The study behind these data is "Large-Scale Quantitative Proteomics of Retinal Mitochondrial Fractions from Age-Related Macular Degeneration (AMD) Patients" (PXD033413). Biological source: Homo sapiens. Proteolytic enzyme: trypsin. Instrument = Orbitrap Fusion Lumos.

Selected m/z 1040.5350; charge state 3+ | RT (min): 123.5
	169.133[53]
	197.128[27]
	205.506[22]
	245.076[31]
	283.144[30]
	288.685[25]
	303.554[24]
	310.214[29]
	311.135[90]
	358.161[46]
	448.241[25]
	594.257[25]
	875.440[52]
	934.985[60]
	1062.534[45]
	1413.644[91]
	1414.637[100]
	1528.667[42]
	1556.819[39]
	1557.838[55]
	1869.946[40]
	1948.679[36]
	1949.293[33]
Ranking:
- EDLPVITIDPASPQSPESVDLVNEELKGK - about even
Precursor neutral mass: 3118.583 Da
Peak annotations:
245.076 b2
310.214 internal-LPV
358.161 b3
934.985 y17^2
1062.534 y20^2
1556.819 y14